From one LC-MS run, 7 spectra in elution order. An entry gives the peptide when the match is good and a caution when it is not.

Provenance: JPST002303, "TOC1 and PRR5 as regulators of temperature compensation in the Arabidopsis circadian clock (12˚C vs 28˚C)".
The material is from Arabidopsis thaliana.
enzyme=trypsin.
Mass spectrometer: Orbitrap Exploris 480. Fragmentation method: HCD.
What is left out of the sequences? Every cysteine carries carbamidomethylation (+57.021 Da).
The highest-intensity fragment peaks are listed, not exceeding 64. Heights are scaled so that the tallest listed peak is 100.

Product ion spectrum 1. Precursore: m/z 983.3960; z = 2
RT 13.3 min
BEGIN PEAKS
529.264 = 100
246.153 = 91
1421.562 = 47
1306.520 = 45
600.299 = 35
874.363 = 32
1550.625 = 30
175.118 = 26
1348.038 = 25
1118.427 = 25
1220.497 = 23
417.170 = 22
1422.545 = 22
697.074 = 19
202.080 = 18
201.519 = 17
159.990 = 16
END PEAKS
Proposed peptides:
- NSSGAQDSTDECNAPADAR | 0.90
Calculated monoisotopic mass: 1964.7766 Da
Bond coverage: 10 of 18
Order not shown by the fragments: N1-S2, S3-A5, S8-T9, D10-E11, C12-N13, P15-D17
Annotation: 175.118 y1, 202.080 b2, 246.153 y2, 417.170 b5, 529.264 y5, 600.299 y6, 874.363 y8, 1118.427 y10, 1306.520 y12, 1421.562 y13

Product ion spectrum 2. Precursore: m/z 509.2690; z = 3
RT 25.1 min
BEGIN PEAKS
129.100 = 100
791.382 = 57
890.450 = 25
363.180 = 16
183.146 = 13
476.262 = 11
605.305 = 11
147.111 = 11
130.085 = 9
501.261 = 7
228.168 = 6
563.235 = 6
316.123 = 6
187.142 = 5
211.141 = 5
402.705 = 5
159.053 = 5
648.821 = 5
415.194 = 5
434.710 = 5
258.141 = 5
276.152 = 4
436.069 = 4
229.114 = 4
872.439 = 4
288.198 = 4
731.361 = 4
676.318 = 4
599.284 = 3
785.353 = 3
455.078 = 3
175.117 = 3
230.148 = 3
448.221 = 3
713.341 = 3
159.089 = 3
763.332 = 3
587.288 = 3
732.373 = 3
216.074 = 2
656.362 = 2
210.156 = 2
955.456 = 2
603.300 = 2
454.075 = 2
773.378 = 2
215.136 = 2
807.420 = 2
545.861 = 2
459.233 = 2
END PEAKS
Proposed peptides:
- TKVELSHQDAELR | 0.90
Calculated monoisotopic mass: 1524.7896 Da
Bond coverage: 8 of 12
Order not shown by the fragments: T1-K2, E4-L5, D9-E11
Annotation: 175.117 y1, 230.148 b2, 288.198 y2, 434.710 y7 2+, 599.284 y10 2+, 603.300 y5, 648.821 y11 2+, 713.341 y6-H2O, 731.361 y6, 955.456 y8
Probable co-eluting peptide: KVWEISEK (2+), giving 147.111 y1, 228.168 b2, 276.152 y2, 363.180 y3, 476.262 y4, 605.305 y5, 791.382 y6, 872.439 b7, 890.450 y7

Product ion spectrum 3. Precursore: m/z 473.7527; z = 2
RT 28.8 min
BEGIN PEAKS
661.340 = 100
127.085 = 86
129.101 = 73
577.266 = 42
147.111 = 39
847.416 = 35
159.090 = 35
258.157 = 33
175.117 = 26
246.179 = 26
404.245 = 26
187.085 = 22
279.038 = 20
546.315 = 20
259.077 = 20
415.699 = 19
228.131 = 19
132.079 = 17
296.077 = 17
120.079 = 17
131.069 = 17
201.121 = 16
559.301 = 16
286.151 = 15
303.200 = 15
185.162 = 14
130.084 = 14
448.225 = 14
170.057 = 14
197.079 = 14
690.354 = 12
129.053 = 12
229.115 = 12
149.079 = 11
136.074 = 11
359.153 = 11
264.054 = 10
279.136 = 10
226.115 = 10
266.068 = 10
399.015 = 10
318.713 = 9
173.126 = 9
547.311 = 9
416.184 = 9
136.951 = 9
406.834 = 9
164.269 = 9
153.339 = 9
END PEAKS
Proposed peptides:
- VWDAATGVK | 0.99
Calculated monoisotopic mass: 945.4920 Da
Bond coverage: 7 of 8
Order not shown by the fragments: none
Annotation: 129.101 y1-H2O, 130.084 y1-NH3, 147.111 y1, 159.090 imm W, 246.179 y2, 258.157 a2, 286.151 b2, 303.200 y3, 359.153 internal-DAAT, 404.245 y4, 415.699 y8-NH3 2+, 546.315 y6, 661.340 y7, 847.416 y8

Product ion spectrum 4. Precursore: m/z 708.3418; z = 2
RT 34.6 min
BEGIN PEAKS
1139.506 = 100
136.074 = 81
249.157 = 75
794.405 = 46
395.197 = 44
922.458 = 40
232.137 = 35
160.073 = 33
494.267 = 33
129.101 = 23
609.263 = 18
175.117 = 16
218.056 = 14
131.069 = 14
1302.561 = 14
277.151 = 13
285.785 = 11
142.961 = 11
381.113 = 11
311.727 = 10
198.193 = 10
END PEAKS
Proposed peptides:
- LYGCQSNVVYGR | 0.99
Calculated monoisotopic mass: 1414.6663 Da
Bond coverage: 8 of 11
Order not shown by the fragments: G3-C4, S6-V8
Annotation: 136.074 imm Y, 175.117 y1, 218.056 internal-GC, 232.137 y2, 249.157 a2, 277.151 b2, 395.197 y3, 494.267 y4, 794.405 y7, 922.458 y8, 1139.506 y10, 1302.561 y11

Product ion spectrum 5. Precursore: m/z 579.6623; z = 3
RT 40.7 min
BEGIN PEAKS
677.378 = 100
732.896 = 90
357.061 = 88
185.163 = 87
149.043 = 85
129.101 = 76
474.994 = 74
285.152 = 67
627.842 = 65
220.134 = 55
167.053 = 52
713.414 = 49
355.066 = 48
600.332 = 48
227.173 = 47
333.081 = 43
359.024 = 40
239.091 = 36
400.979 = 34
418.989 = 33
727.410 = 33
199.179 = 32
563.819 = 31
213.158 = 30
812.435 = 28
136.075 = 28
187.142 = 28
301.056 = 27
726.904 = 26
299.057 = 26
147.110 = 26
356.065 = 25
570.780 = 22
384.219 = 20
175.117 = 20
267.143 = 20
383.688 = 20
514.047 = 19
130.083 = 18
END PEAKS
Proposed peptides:
- LGNVVEGNTQVPVVRR | 0.90
Calculated monoisotopic mass: 1735.9693 Da
Bond coverage: 5 of 15
Order not shown by the fragments: G2-N3, E6-R15
Annotation: 175.117 y1, 267.143 b3-H2O, 285.152 b3, 384.219 b4, 627.842 y11 2+, 677.378 y12 2+, 726.904 y13 2+, 727.410 y13 2+ isotope, 812.435 y15 2+

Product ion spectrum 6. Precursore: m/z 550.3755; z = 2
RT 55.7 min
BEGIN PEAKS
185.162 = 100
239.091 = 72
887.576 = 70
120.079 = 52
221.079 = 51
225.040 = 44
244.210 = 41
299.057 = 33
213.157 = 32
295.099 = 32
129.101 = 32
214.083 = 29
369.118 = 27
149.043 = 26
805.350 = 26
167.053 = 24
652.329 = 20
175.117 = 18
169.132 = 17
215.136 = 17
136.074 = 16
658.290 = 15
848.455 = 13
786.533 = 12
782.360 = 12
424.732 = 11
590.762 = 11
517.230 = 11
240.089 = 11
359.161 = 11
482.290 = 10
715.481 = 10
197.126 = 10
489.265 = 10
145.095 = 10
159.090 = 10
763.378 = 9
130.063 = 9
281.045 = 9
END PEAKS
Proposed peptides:
- VITALTLLKK | 0.60
Annotation: 129.101 y1-H2O, 185.162 a2, 213.157 b2, 786.533 y7, 887.576 y8

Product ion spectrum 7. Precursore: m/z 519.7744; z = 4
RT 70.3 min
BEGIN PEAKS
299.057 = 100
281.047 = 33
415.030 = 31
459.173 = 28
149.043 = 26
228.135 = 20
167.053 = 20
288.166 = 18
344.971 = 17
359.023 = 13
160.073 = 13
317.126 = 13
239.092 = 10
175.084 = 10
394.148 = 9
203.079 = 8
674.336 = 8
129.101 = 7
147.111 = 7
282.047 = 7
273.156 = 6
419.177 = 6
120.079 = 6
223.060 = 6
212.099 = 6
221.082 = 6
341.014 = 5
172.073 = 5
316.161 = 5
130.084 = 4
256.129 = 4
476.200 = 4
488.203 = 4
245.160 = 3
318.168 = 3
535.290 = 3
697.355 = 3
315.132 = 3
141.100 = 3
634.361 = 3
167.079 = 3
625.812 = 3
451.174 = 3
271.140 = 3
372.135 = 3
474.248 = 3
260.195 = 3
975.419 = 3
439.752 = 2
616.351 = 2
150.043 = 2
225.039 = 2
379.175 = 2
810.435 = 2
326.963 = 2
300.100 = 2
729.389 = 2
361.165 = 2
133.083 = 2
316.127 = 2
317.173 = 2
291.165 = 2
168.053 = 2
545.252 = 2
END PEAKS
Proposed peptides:
- KIEFPNPNEESRFDILK | 0.90
Calculated monoisotopic mass: 2075.0688 Da
Bond coverage: 5 of 16
Order not shown by the fragments: K1-N6, N8-E10, S11-I15
Annotation: 120.079 imm F, 129.101 y1-H2O, 130.084 y1-NH3, 147.111 y1, 260.195 y2, 439.752 y7 2+, 625.812 y10 2+, 674.336 y11 2+, 729.389 b6